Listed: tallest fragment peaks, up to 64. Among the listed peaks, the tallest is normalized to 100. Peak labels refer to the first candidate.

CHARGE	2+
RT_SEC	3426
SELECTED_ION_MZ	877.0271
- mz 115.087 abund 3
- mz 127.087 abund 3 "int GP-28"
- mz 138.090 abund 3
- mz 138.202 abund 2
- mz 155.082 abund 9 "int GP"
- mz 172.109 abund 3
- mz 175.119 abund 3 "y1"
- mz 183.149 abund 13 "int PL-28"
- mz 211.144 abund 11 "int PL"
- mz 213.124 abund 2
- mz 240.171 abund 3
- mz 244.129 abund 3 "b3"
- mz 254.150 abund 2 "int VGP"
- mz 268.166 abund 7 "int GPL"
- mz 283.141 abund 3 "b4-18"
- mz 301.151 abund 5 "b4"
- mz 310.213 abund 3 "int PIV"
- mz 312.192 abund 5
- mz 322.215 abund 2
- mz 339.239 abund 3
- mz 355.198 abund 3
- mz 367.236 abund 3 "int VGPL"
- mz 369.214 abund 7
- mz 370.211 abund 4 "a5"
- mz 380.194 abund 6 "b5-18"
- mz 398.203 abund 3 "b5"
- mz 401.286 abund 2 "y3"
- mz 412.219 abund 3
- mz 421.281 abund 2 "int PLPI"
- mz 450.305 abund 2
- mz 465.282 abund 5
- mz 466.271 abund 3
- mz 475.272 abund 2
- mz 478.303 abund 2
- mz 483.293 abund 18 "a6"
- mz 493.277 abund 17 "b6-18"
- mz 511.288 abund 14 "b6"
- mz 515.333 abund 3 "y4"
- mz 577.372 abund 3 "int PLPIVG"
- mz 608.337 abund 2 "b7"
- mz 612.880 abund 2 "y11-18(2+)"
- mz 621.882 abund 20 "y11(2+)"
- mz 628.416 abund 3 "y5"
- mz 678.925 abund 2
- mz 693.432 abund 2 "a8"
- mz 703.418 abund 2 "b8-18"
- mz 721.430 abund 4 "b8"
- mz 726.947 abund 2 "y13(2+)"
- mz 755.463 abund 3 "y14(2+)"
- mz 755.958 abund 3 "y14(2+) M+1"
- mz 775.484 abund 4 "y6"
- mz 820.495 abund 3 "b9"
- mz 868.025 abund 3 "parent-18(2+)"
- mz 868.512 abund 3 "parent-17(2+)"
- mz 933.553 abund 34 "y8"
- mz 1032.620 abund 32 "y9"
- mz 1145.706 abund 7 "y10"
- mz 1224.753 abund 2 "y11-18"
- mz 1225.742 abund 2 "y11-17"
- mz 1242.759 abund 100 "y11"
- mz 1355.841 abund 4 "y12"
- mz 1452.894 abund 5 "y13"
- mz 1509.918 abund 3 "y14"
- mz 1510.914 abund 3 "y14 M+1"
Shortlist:
1. SGVGPLPIVGTFLNLLR, probability 0.99
Precursor mass error: +5.6 ppm
Matched intensity: 88%
From protein: Metallophosphoesterase (Celly_1626, F0RAA6)
Residues: 250-266
Organism: Cellulophaga lytica
Stretches of unproven order: S1-V3, G10-T11

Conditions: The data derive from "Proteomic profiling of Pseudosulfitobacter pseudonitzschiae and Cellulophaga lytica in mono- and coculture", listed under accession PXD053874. The study's record names Cellulophaga lytica and Pseudosulfitobacter pseudonitzschiae. Recorded for this sample: material: cells from agar colonies; medium: RMAR agar (1.2% agar). Protease used: trypsin. Which instrument and fragmentation? Orbitrap Exploris 480 and HCD.